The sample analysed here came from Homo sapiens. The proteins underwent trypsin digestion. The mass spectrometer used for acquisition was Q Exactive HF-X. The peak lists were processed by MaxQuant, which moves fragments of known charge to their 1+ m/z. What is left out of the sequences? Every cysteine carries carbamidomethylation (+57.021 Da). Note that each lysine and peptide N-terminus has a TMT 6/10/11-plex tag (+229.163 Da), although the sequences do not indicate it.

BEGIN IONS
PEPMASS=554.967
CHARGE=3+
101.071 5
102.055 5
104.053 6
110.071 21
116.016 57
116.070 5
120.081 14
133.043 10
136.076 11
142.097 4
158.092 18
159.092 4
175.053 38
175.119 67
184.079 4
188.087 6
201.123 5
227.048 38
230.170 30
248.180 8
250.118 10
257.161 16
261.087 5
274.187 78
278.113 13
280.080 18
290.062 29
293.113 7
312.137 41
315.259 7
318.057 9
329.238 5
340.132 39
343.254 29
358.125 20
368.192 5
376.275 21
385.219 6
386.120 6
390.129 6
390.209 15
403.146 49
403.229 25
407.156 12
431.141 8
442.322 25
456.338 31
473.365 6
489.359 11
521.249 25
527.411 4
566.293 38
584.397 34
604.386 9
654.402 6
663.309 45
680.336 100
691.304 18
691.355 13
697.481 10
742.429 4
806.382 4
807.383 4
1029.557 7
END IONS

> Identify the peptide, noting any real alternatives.
IIQLCDGIMASGR (confidence 0.99)

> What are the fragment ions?
175.119 y1+ | 390.209 y4+ | 521.249 y5+ | 691.355 y7+ | 806.382 y8+ | 343.254 b1+ | 456.338 b2+ | 584.397 b3+ | 697.481 b4+ | 1029.557 b7+ | 158.092 y1-NH3+ | 315.259 a1+ | 101.071 imm Q | 104.053 imm M | 133.043 imm C(cam) | 230.170 cleaved tag | 807.383 y8+ iso1

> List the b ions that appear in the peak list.
b1, b2, b3, b4 and b7.

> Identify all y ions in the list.
y1, y4, y5, y7 and y8.

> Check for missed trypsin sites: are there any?
No site was missed.